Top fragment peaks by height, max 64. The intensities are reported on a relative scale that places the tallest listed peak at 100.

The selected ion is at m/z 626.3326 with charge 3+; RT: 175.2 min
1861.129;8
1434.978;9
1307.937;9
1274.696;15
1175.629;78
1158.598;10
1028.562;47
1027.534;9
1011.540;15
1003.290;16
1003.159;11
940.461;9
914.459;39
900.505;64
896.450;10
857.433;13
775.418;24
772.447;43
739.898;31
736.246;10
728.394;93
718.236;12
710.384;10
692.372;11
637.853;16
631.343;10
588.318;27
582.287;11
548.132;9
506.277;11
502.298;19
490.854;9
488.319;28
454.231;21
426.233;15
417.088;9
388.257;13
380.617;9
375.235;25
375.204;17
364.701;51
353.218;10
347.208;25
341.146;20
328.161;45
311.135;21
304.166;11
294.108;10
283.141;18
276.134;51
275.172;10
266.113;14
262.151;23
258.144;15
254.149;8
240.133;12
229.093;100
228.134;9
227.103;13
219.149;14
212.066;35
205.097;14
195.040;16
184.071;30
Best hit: NNVAGFVFQQFHLLSR [near certain, 99%]
Theoretical neutral mass: 1875.9744 Da | Precursor error: +0.8 ppm | Share of listed intensity explained: 53% | Backbone bonds with an ion: 11 of 15 | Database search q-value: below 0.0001 | From protein: Macrolide export ATP-binding/permease protein MacB (macB, Q8KFE9) | Location: 82-97 | Order taken from the database: G5-F6, F11-H12, S15-R16
Annotated peaks: 205.097 int(GF) | 212.066 b2-17 | 228.134 int(VAG) | 229.093 b2 | 262.151 y2 | 276.134 int(FQ) | 304.166 int(GFV) | 311.135 b3-17 | 328.161 b3 | 375.204 int(VFQ) | 375.235 y3 | 488.319 y4 | 588.318 y9(2+) | 637.853 y10(2+) | 739.898 y12(2+) | 772.447 y6 | 775.418 y13(2+) | 900.505 y7 | 1011.540 y8-17 | 1028.562 y8 | 1158.598 y9-17 | 1175.629 y9 | 1274.696 y10

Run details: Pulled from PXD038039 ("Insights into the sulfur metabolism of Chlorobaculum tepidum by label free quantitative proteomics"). Biological source: Chlorobaculum tepidum TLS. Sample details: material: whole cell lysate; time: 40 hours post incubation. The peptides result from digestion with trypsin. Ion dissociation was performed by HCD.